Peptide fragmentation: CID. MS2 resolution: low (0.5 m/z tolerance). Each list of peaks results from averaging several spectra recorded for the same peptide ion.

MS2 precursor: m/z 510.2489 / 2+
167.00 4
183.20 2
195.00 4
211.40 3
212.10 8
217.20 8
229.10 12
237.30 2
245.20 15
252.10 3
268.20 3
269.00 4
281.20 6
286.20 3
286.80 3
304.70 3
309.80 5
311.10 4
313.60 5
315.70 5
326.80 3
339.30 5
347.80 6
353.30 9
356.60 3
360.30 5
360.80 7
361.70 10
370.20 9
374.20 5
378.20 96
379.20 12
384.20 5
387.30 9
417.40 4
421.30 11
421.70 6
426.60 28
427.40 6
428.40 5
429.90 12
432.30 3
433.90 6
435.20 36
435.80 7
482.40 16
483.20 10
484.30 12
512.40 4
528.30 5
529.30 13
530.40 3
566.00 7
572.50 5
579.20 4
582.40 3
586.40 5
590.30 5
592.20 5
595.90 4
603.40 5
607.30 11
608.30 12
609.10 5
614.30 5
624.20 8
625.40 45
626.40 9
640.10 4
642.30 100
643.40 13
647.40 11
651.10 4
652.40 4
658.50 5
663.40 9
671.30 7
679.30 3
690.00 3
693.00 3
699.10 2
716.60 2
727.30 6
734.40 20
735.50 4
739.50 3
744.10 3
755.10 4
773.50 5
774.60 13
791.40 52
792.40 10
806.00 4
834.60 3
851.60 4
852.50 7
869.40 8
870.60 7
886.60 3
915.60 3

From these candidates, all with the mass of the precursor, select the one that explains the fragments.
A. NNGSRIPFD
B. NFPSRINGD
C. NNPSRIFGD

Final answer: A, NNGSRIPFD. A count of matched b and y ions gives 12 for A, 3 for B and 5 for C.

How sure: 99%
Peak annotations: 212.10 [b2-17], 229.10 [b2], 268.20 [b3-18], 281.20 [y2], 286.20 [b3], 370.20 [b7^2], 378.20 [y3], 379.20 [y3 M+1], 529.30 [b5], 530.40 [b5 M+1], 625.40 [b6-17], 626.40 [b6-17 M+1], 642.30 [b6], 643.40 [b6 M+1], 647.40 [y5], 734.40 [y6], 735.50 [y6 M+1], 773.50 [y7-18], 791.40 [y7], 792.40 [y7 M+1], 869.40 [b8-17]